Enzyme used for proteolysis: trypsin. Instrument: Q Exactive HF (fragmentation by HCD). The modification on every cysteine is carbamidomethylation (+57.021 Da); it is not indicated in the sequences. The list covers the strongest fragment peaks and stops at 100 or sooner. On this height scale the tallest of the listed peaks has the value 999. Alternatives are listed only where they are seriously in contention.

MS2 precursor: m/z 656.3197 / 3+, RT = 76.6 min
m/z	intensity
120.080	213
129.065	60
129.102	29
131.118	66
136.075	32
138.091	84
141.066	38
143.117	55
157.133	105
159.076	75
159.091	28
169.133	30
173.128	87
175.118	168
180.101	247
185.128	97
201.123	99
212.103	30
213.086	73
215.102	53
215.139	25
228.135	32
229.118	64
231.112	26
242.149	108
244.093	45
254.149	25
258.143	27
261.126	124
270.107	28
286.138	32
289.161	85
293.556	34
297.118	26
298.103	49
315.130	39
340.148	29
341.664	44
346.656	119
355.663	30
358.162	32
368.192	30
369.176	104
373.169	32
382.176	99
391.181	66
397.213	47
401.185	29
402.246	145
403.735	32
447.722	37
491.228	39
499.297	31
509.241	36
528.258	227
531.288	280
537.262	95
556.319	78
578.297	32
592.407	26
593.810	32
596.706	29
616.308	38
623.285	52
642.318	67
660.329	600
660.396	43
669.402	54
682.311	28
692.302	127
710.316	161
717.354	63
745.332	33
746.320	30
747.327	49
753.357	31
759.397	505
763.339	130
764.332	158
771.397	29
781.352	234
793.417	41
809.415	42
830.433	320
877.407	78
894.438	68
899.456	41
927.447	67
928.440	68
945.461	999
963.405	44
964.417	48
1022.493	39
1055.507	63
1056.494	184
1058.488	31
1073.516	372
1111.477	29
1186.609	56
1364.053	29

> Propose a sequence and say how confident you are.
  LM[+15.9949]FTNSALQN[+0.9840]AVEELNR - confident, 99%

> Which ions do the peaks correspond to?
120.080 -> immonium F, 141.066 -> internal SA-H2O, 157.133 -> internal AL-CO, 159.076 -> internal SA, 175.118 -> y1, 185.128 -> internal AL, 201.123 -> internal VE-CO, 228.135 -> internal LN, 229.118 -> internal VE, 242.149 -> internal LQ, 244.093 -> internal QN[+0.9840], 261.126 -> b2, 286.138 -> internal N[+0.9840]AV, 289.161 -> y2, 315.130 -> internal QN[+0.9840]A, 340.148 -> internal VEE-H2O, 358.162 -> internal VEE, 402.246 -> y3, 491.228 -> b4-H2O, 509.241 -> b4, 528.258 -> y9-H2O 2+, 531.288 -> y4, 537.262 -> y9 2+, 593.810 -> y10 2+, 623.285 -> b5, 642.318 -> y5-H2O, 660.329 -> y5, 692.302 -> b6-H2O, 710.316 -> b6, 717.354 -> b7-CH4SO, 753.357 -> a7, 759.397 -> y6, 763.339 -> b7-H2O, 764.332 -> b7-NH3, 781.352 -> b7, 830.433 -> y7, 877.407 -> b8-NH3, 894.438 -> b8, 928.440 -> y8-NH3, 945.461 -> y8, 1022.493 -> b9, 1055.507 -> y9-H2O, 1056.494 -> y9-NH3, 1073.516 -> y9, 1186.609 -> y10

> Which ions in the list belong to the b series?
b2, b4, b5, b6, b7, b8 and b9.